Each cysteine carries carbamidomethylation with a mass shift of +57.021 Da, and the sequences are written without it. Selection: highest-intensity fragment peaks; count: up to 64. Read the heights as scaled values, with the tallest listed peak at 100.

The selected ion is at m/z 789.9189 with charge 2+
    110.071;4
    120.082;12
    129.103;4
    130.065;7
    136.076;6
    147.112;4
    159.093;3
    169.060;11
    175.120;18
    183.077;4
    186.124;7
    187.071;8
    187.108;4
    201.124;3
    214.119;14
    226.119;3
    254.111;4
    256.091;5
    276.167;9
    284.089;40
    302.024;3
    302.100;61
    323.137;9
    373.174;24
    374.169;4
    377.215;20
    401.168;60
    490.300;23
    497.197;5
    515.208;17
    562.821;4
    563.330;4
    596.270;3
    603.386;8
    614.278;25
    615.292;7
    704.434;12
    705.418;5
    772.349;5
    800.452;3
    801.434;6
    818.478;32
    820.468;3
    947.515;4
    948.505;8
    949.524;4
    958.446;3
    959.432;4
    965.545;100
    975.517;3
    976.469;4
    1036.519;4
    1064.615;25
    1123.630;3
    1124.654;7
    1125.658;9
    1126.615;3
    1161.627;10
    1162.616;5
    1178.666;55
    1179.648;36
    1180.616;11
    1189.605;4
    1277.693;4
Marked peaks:
mz,ion
965.545,y8
302.100,b3
401.168,b4
1178.666,y10
284.089,b3-H2O
818.478,y7
614.278,b6
1064.615,y9
373.174,a4
490.300,y4
377.215,y3
175.120,y1
515.208,b5
214.119,internal VN
120.082,imm. F
704.434,y6
169.060,b2-H2O
1161.627,y10-NH3
276.167,y2
603.386,y5
187.071,b2
186.124,internal VN-CO
497.197,b5-H2O
596.270,b6-H2O
Rank 1: [Formyl]-GTDVNVFNTILTTR (prob. 0.90)
Formula: C68H111N19O24
Calculated mass: 1577.8049 Da
Precursor error: +11.6 ppm
Intensity explained: 73%
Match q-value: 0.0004
From protein: Annexin A1 (ANXA1, P04083)
Taxon: Homo sapiens
Measured neutral mass: 1577.823 Da

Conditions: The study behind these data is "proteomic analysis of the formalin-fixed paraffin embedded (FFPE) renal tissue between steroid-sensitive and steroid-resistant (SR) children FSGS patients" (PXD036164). Biological source: Homo sapiens. Experimental condition: material: kidney biopsy, formalin-fixed paraffin-embedded; clinical group: focal segmental glomerulosclerosis (children). The peptides come from proteins digested with trypsin. How were the spectra acquired? On Q Exactive HF, using HCD.